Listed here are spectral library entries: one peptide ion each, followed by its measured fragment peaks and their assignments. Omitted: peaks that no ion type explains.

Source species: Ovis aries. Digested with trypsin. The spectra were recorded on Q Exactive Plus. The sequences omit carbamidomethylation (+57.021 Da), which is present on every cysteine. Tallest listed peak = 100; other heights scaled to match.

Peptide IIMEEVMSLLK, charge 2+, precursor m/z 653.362
102.055	11	imm. E
104.053	21	imm. M
129.102	24	y1-H2O
147.113	10	y1
199.180	100	a2
227.175	37	b2
260.196	10	y2
358.158	7	internal EEV
373.281	5	y3
390.133	22	internal MEE
460.312	16	y4
591.347	13	y5
690.417	13	y6
819.469	20	y7
948.510	24	y8
1079.546	35	y9
Certainty: 99%

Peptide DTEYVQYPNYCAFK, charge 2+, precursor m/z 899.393
129.102	38	y1-H2O
130.086	21	y1-NH3
133.042	20	imm. C(cam)
136.076	52	imm. Y
147.113	36	y1
189.086	20	a2
199.071	65	b2-H2O
217.082	37	b2
328.114	100	b3-H2O
346.123	82	b3
375.165	44	internal YPN
509.186	30	b4
525.249	36	y4
606.231	20	internal PNYCA
688.305	19	y5
1062.476	55	y8
1173.512	36	y9-NH3
1190.542	23	y9
1289.584	17	y10
Certainty: 99%

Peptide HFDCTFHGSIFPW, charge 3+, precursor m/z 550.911
120.081	100	imm. F
159.091	22	imm. W
195.088	8	internal HG
201.123	7	internal SI
205.097	17	y1
257.139	24	a2
264.107	8	internal HGS-H2O
282.118	5	internal HGS
285.134	34	b2
302.149	90	y2
400.163	6	b3
473.190	18	b7++
501.697	48	b8++
536.210	54	b9-H2O++
545.214	72	b9++
592.750	9	b10-H2O++
601.755	5	b10++
602.254	6	b10++ iso1
643.231	6	b5-H2O
661.239	12	b5
780.312	10	a6
790.298	13	b6-H2O
808.304	34	b6
Certainty: 99%

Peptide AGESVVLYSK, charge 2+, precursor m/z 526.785
84.045	33	imm. E-H2O
84.081	33	imm. K-NH3
86.097	100	imm. L/I
101.071	48	a2
102.055	39	imm. E
129.066	31	b2
129.102	41	y1-H2O
130.086	13	y1-NH3
136.076	46	imm. Y
147.113	21	y1
234.145	25	y2
258.108	8	b3
286.176	12	internal SVV
397.208	29	y3
510.293	19	y4
795.460	7	y7
Certainty: 99%

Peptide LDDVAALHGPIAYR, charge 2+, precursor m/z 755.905
110.072	24	imm. H
136.076	9	imm. Y
155.082	7	internal GP
157.133	10	internal AL-CO
175.119	20	y1
185.128	7	internal AL
187.108	10	internal DV-CO
201.123	5	a2
215.102	5	internal DV
229.118	13	b2
242.150	6	internal VAA
251.151	5	internal LH
268.165	6	internal GPI
286.139	10	internal DVA
330.129	10	internal DDV
338.182	5	y2
344.145	63	b3
357.177	7	internal DVAA
401.165	14	internal DDVA
407.222	17	y7++
409.219	8	y3
415.219	13	a4
443.212	7	b4
514.252	10	b5
534.800	6	y10++
557.293	5	a6
584.335	5	y11++
585.284	14	b6
619.356	26	y5
659.350	8	y6-NH3
676.377	100	y6
796.411	7	y7-NH3
813.435	100	y7
926.521	41	y8
997.556	42	y9
1068.600	46	y10
1282.687	4	y12
Certainty: 99%

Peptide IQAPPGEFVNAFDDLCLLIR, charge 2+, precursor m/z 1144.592
169.097	12	internal AP
175.119	22	y1
242.149	33	b2
284.123	9	internal PGE
288.203	7	y2
313.187	15	b3
381.176	27	internal PPGE
394.208	6	internal QAPP
431.195	11	internal PGEF
528.246	15	internal PPGEF
674.398	13	y5
787.483	36	y6
840.416	10	b8
902.512	33	y7
939.975	16	y16++
988.501	100	y17++
1017.537	18	y8
1164.610	36	y9
1235.642	25	y10
1236.650	25	y10 iso1
1349.695	65	y11
1369.640	7	b13-NH3
1448.757	34	y12
1595.818	29	y13
1724.892	10	y14
1781.900	24	y15
1878.946	69	y16
1976.002	27	y17
2047.047	11	y18
Certainty: 99%